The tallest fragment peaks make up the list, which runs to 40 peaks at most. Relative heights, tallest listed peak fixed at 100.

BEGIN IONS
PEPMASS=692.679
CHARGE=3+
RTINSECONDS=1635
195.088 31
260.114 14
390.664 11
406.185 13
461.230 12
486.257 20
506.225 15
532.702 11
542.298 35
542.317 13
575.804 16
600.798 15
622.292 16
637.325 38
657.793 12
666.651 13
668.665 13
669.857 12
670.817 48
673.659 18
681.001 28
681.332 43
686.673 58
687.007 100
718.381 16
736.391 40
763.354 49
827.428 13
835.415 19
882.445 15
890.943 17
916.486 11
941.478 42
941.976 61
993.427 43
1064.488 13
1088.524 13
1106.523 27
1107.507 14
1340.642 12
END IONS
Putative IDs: {"GHTEVIVPHLTESYNSHR": "fairly high"}
Modified residues: none
Theoretical neutral mass: 2075.0185 Da
Backbone bonds with an ion: 8 of 17
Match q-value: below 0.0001
Observed mass: 2075.015 Da
Stretches of unproven order: G1-H2, E4-I6, T11-E12, S13-R18
Peak assignments:
b2 195.088
b10²⁺ 542.298
y10²⁺ 622.292
b6 637.325
y11²⁺ 670.817
p-H2O³⁺ 686.673
p-NH3³⁺ 687.007
b7-H2O 718.381
b7 736.391
y6 763.354
y15-NH3²⁺ 882.445
y15²⁺ 890.943
y16²⁺ 941.478
y16²⁺ isotope 941.976
y8 993.427
y9-H2O 1088.524
y9 1106.523
y11 1340.642

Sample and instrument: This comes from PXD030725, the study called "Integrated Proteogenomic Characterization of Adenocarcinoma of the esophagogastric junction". The sample analysed here came from Homo sapiens. The sample: material: esophagogastric junction tissue. Proteins were proteolysed with trypsin. Instrument: autoflex.